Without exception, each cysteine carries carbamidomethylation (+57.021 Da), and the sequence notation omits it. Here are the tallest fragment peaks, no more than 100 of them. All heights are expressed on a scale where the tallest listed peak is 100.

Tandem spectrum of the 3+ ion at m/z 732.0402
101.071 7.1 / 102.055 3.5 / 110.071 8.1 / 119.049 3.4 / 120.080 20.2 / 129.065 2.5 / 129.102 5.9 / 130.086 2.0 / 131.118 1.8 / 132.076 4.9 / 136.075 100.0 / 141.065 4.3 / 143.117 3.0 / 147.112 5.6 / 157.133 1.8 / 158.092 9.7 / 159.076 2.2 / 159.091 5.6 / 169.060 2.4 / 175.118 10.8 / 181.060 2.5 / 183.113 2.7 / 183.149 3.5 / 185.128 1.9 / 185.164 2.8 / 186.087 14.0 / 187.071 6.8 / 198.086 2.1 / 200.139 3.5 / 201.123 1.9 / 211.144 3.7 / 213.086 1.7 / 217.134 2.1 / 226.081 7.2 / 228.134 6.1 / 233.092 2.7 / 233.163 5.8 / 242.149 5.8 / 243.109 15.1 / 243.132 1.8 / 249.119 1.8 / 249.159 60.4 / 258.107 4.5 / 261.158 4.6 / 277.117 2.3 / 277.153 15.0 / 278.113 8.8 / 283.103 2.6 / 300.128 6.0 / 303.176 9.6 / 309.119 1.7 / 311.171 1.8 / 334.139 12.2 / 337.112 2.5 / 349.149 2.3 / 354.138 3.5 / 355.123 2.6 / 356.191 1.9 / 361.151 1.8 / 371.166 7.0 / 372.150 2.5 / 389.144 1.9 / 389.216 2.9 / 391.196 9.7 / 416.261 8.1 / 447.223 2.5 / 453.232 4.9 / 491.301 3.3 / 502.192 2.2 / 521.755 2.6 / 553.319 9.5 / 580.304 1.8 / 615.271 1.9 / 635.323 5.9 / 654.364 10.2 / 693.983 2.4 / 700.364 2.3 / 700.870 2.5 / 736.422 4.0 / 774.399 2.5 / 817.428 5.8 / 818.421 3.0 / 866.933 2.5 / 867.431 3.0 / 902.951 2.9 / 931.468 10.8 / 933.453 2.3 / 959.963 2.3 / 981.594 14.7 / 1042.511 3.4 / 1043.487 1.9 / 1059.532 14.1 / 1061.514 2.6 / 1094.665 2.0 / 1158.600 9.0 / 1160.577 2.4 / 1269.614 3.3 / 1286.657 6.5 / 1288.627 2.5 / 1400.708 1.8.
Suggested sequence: LYNAGEFLQVQNYTHLQR (confidence 99%)
Elemental formula: C99H148N28O29; Calculated mass: 2193.0967 Da; Precursor error: +0.9 ppm; Explained intensity: 72%; Backbone bonds with an ion: 13 of 17; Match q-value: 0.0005; Neutral mass: 2193.099 Da
Explained peaks: 101.071 (Q immonium), 102.055 (E immonium), 110.071 (H immonium), 120.080 (F immonium), 129.065 (int AG), 136.075 (Y immonium), 158.092 (y1-NH3), 159.076 (int GE-CO), 169.060 (int GE-H2O), 175.118 (y1), 186.087 (int NA), 187.071 (int GE), 200.139 (int QV-CO), 228.134 (int QV), 233.163 (int FL-CO), 242.149 (int LQ), 243.109 (int QN), 249.159 (a2), 258.107 (int AGE), 261.158 (int FL), 277.117 (int EF), 277.153 (b2), 278.113 (int YN), 303.176 (y2), 334.139 (int GEF), 349.149 (int YNA), 356.191 (int QVQ), 372.150 (int NAGE), 389.216 (int FLQ), 391.196 (b3), 416.261 (y3), 447.223 (int GEFL), 521.755 (y8-NH3^2), 553.319 (y4), 635.323 (y10-NH3^2), 654.364 (y5), 817.428 (y6), 866.933 (y14^2), 867.431 (y14^2 M+1), 931.468 (y7), 1042.511 (y8-NH3), 1059.532 (y8), 1158.600 (y9), 1269.614 (y10-NH3), 1286.657 (y10)

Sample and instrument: The peptides come from proteins digested with trypsin. These are HCD spectra acquired on Q Exactive.